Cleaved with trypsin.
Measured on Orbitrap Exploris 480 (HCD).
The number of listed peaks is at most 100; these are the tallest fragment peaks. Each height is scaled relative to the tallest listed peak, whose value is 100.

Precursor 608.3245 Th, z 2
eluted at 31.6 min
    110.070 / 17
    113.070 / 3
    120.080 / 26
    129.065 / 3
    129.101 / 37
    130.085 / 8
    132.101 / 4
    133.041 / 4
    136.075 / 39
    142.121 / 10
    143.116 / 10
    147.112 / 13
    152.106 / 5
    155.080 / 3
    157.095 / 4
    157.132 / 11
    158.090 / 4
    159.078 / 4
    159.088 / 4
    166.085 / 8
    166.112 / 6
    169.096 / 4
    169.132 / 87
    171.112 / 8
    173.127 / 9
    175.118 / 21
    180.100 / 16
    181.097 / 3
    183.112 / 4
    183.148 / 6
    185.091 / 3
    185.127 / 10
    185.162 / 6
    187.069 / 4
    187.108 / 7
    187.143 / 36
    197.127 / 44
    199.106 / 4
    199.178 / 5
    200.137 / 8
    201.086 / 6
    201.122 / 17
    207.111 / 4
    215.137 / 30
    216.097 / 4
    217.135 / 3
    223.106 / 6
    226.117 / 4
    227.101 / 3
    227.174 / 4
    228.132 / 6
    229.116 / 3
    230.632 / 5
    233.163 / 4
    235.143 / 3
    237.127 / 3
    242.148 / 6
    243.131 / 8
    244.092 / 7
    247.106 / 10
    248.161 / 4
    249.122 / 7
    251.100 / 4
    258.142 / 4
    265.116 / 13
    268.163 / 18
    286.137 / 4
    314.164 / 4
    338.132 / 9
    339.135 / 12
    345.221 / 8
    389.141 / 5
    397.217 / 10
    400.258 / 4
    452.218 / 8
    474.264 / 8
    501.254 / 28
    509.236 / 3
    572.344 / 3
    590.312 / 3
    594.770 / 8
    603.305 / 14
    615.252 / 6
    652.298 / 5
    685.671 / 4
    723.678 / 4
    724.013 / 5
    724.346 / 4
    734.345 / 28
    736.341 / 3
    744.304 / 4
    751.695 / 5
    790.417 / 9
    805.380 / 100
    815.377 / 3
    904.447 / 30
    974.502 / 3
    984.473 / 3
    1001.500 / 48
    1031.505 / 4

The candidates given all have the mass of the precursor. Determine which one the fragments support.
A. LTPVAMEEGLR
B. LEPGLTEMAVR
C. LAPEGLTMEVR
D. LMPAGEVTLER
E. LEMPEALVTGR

A: LTPVAMEEGLR.

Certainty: 99%
Fragment ions: y7 805.380, y9 1001.500, b2-H2O 197.127, a2 187.143, y8 904.447, b2 215.137, y6 734.345, y9++ 501.254, y1 175.118, int(PVA) 268.163, y5 603.305, y4 474.264, y3 345.221, y1-NH3 158.090, y9-NH3 984.473